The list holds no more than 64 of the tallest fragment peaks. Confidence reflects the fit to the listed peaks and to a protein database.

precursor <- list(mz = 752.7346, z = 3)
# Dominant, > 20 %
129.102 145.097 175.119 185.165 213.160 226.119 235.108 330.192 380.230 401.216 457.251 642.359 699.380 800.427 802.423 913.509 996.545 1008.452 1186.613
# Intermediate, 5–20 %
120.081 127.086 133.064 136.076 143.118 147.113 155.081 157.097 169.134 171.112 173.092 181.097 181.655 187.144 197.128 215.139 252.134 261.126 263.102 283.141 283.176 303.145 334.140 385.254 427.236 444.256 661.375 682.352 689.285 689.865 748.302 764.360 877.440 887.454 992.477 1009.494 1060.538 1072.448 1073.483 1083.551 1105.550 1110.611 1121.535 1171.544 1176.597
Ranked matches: {"IVATATSGADPVIM(+15.99)LTGPTPATR": "fairly high, 90%"}
Modified residues: oxidation on M14 | Precursor mass error: -0.5 ppm | Share of listed intensity explained: 30% | Backbone bonds with an ion: 9 of 22 | Source protein: Putative acyltransferase Rv0859 (fadA, O53871) | Position in protein: 286-308 | Neutral mass: 2255.182 Da | Order not shown by the fragments: I1-V2, A3-D10, P11-I13, P18-T19, P20-T22
Ions assigned:
175.119: y1
444.256: y4
642.359: y6
699.380: y7
800.427: y8
913.509: y9
457.251: y9(2+)
1060.538: y10
213.160: b2
887.454: b10
427.236: y4-NH3
682.352: y7-NH3
996.545: y10-CH4SO
185.165: a2

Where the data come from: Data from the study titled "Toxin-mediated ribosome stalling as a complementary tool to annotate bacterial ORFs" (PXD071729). The analysed material came from Mycobacterium tuberculosis H37Rv. Digest: trypsin. Mass spectrometer: Orbitrap Eclipse.